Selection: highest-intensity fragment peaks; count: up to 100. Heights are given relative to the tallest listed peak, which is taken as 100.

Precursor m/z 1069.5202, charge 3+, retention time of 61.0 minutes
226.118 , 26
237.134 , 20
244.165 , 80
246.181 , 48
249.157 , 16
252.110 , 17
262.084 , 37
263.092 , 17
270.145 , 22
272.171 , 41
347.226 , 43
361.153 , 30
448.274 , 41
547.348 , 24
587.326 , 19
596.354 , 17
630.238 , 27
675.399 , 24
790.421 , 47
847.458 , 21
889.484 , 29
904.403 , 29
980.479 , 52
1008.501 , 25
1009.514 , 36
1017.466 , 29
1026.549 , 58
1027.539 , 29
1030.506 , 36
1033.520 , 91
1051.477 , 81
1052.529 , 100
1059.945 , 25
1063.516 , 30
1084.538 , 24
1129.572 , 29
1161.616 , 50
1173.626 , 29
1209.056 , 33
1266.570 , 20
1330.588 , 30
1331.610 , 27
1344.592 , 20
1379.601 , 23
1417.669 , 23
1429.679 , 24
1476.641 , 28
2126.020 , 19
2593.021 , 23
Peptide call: GKWERPFEVK[Carboxymethyl]DTEEEDFHVDQVTTVK
Estimated probability: 35%
Close rivals: anything else - 65%
What each peak is:
246.181 y2+
347.226 y3+
448.274 y4+
547.348 y5+
587.326 y10++
675.399 y6+
790.421 y7+
889.484 y8+
1009.514 y9-NH3+
1017.466 b16++
1026.549 y9+
1030.506 b8+
1063.516 prec-H2O+++
1129.572 b9+
1173.626 y10+
1209.056 b19++
1266.570 b20++
1330.588 b21++
1417.669 y12+

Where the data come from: This one is from Homo sapiens. Conditions of this sample: material: wound fluid; clinical group: fingertip amputation wound; treatment: silicone finger cap. Protease for the digest: trypsin. Instrument used: Q Exactive HF.